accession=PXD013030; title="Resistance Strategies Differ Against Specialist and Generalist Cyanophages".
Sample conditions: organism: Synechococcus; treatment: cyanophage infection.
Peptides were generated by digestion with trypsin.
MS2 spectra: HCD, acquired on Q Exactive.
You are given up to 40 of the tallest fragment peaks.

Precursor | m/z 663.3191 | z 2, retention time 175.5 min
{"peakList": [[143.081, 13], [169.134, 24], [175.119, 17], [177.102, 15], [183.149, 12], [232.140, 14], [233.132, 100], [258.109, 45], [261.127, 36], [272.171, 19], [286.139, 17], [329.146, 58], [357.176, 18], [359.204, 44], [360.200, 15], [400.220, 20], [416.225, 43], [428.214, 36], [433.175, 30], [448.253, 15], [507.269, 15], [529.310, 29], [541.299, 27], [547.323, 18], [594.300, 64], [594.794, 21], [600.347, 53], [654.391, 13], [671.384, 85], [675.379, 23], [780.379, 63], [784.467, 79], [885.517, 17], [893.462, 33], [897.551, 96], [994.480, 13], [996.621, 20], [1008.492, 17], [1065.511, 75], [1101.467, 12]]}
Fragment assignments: 233.132: a2, 1065.511: y9, 594.300: y5, 780.379: y6, 261.127: b2, 893.462: y7, 433.175: b4, 286.139: internal-LGD, 175.119: y1, 1008.492: y8, 507.269: y4, 360.200: y3, 232.140: y2
Best match: M(ox)LGDLWSFQGR (confidence 99%)
Modified residues: oxidation on M1; Elemental formula: C59H88N16O17S; Calculated mass: 1324.6234 Da; Backbone bonds with an ion: 9 of 10; Stretches of unproven order: M1-L2
Likely co-fragmented peptide: AADAVLLAAIGSPR, 2+, precursor 662.88. Ions: 143.081: b2, 258.109: b3, 272.171: y2, 329.146: b4, 359.204: y3, 416.225: y4, 428.214: b5, 529.310: y5, 541.299: b6, 600.347: y6, 671.384: y7, 784.467: y8, 897.551: y9, 996.621: y10